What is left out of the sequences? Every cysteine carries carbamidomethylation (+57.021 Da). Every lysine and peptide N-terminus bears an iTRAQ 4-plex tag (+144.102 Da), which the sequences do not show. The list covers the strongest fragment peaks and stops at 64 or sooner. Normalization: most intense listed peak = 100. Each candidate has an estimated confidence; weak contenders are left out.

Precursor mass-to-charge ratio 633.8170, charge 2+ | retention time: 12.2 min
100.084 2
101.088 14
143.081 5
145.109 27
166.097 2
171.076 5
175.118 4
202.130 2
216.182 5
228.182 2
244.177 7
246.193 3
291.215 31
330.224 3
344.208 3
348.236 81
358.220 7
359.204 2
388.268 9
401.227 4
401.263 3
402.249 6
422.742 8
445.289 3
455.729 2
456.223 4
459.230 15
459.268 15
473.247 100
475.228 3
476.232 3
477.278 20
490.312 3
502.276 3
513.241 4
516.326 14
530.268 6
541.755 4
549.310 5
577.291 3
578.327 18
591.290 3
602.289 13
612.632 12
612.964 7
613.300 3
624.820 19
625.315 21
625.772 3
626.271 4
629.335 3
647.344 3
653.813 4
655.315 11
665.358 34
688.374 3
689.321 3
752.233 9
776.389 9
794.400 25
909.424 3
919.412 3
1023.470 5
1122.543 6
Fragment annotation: y1 +K at 291.215 | y2 +G at 348.236 | y3 +E at 477.278 | y4 +T at 578.327 | y5 +S at 665.358 | y6 +E at 794.400 | y7 +D at 909.424 | y8 +N at 1023.470 | b1 +V at 244.177 | b2 +N at 358.220 | b3 +D at 473.247 | b4 +E at 602.289 | b5 +S at 689.321 | b7 +TE at 919.412 | y3-H2O at 459.268 | y5-H2O at 647.344 | y6-H2O at 776.389 | b3-NH3 at 456.223 | a1 at 216.182 | a2 at 330.224 | precursor-H2O++ at 624.820 | precursor-NH3++ at 625.315 | intact tag at 145.109
Interpretation: VNDESTEGK
Probability: 90%
Precursor error: -11.7 ppm
Bond coverage: 8 of 8
Neutral mass: 1265.619 Da

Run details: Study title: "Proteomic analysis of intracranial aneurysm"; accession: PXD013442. The sample material stems from Homo sapiens. The study examines the proteomic basis of intracranial aneurysm formation, rupture and subsequent cerebral vasospasm. Pooled brain vessel tissue and serum from three patient subgroups with intracranial aneurysm and a control group without cerebrovascular disorder were compared by iTRAQ labelling, with each run holding all four groups. The sample: material: brain vessel tissue; groups in itraq mix: control and three intracranial aneurysm subgroups (pooled). The protease here was trypsin. Mass spectrometer LTQ Orbitrap, fragmentation HCD.